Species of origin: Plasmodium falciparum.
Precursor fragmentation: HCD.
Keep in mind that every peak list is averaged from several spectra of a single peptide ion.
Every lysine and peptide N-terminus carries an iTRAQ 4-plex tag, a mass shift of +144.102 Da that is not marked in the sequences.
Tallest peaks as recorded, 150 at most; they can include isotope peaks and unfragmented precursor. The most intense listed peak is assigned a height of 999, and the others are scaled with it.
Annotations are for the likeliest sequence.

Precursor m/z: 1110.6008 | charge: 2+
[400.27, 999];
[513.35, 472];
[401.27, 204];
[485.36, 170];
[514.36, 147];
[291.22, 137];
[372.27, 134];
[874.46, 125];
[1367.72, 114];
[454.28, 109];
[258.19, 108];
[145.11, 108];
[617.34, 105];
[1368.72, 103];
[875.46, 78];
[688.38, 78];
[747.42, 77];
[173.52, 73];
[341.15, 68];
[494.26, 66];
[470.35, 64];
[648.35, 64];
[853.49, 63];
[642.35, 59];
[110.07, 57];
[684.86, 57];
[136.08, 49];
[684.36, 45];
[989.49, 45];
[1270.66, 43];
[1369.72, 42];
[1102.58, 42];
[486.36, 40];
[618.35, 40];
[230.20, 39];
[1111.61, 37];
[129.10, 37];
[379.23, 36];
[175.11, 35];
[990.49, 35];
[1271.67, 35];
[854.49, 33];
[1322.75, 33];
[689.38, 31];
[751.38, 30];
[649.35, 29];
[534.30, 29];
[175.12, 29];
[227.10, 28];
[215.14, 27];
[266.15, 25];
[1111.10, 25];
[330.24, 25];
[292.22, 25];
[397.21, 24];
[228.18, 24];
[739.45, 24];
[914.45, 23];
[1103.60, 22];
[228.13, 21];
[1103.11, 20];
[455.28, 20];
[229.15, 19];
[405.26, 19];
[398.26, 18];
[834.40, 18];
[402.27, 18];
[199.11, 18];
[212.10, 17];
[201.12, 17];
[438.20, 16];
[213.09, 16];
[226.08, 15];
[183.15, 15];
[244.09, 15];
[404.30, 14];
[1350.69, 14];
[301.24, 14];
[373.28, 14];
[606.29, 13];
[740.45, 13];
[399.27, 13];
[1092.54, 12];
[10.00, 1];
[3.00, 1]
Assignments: 136.08 -> imm. Y; 145.11 -> cleaved tag; 199.11 -> int PE-28; 212.10 -> int NP; 226.08 -> int EN-18; 227.10 -> int PE; 230.20 -> a1; 244.09 -> int EN; 258.19 -> b1; 266.15 -> int PPA; 291.22 -> y1; 292.22 -> y1 iso1; 301.24 -> a2; 341.15 -> int PEN; 372.27 -> a3; 373.28 -> a3 iso1; 379.23 -> int PPAI; 397.21 -> int PAID; 400.27 -> b3; 401.27 -> b3 iso1; 402.27 -> b3 iso2; 438.20 -> int PENP; 454.28 -> y2; 455.28 -> y2 iso1; 485.36 -> a4; 486.36 -> a4 iso1; 494.26 -> int PPAID; 513.35 -> b4; 514.36 -> b4 iso1; 606.29 -> int PENPPA; 617.34 -> y3; 618.35 -> y3 iso1; 684.36 -> y10^2; 684.86 -> y10^2 iso1; 688.38 -> y4; 689.38 -> y4 iso1; 739.45 -> b6; 740.45 -> b6 iso1; 853.49 -> b7; 854.49 -> b7 iso1; 874.46 -> y5; 875.46 -> y5 iso1; 989.49 -> y6; 990.49 -> y6 iso1; 1102.58 -> y7; 1103.60 -> y7 iso1; 1270.66 -> y9; 1271.67 -> y9 iso1; 1350.69 -> y10-17; 1367.72 -> y10; 1368.72 -> y10 iso1; 1369.72 -> y10 iso2
Best hit: LAALPENPPAIDWAYYK
Assignment confidence: very high
Mods: only the fixed ones; Monoisotopic mass: 2219.1870 Da; Bond coverage: 13 of 16